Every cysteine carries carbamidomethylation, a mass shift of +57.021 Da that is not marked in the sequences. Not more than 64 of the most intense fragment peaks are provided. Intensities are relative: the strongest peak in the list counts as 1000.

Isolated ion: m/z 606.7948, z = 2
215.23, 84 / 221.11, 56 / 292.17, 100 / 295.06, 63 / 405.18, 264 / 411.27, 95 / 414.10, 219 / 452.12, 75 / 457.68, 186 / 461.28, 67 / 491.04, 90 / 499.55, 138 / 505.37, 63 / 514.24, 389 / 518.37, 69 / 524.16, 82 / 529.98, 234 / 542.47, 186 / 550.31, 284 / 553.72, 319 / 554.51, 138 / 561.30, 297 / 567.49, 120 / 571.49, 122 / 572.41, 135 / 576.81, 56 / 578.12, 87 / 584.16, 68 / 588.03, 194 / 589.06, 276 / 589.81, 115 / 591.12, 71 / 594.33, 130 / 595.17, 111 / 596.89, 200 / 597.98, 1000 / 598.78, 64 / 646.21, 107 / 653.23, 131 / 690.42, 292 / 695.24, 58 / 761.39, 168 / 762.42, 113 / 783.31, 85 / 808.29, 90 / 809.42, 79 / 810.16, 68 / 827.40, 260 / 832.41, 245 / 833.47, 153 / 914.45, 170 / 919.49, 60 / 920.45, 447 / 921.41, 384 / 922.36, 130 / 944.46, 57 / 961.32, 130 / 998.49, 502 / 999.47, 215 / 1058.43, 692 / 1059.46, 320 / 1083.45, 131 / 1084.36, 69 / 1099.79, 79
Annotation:
405.18 → y3 +TER
518.37 → y4 +L
646.21 → y5 +Q
761.39 → y6 +D
832.41 → y7 +A
961.32 → y8 +E
1058.43 → y9 +P
529.98 → y9++
452.12 → b5
695.24 → b7 +DQ
808.29 → b8 +L
944.46 → y8-NH3
597.98 → precursor-H2O++
833.47 → y7 isotope
1059.46 → y9 isotope
Best candidate: GPPEADQLTER
Estimated probability: 99%
Alternative assignments: none
Elemental formula: C50H81N15O20 | Mass error: -2.6 ppm | Share of listed intensity explained: 32% | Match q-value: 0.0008 | Protein match: Glucose-6-phosphate 1-dehydrogenase (KP509_22G049900, A0A8T2S4Z9) | Protein's organism: Ceratopteris richardii | Measured neutral mass: 1211.575 Da

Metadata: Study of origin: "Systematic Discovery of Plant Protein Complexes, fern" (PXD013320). Biological source: Ceratopteris richardii. Conditions of this sample: run type: fraction series; material: frond extract; extract: native extract, size exclusion chromatography. Digestion of the proteins employed trypsin. Instrument = Orbitrap Fusion. Fragment tolerance: 0.5 m/z.